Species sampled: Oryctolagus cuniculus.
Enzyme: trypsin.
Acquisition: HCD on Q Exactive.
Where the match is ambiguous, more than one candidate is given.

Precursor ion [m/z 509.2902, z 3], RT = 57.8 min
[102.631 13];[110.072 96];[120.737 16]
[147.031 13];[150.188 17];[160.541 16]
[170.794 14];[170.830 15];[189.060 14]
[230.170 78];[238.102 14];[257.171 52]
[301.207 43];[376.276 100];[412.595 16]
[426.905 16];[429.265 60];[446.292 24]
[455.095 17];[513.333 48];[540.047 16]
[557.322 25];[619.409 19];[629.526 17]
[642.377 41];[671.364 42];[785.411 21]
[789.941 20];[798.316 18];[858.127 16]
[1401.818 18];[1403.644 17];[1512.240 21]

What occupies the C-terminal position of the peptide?
Residue: lysine (K).

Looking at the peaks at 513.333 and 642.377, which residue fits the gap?
Between the peaks lies a gap of 129.044, matching glutamate (E), for which the residue mass is 129.043.

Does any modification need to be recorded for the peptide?
Yes, the following: a TMT 6/10/11-plex tag on the N-terminus and a TMT 6/10/11-plex tag on K9.

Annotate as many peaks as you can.
376.276 y1, 110.072 H immonium, 230.170 cleaved tag, 429.265 b2, 257.171 y2²⁺, 513.333 y2, 301.207 b1, 671.364 b4, 642.377 y3, 557.322 b3, 785.411 b5

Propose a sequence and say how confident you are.
  [+229.1629]-AQQNNVEHK[+229.1629] | 99%

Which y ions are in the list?
y1, y2 and y3.

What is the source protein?
Small ribosomal subunit protein eS7 (RPS7, G1SVB0), residues 161 to 169; it is shared, with other genes numbering 3.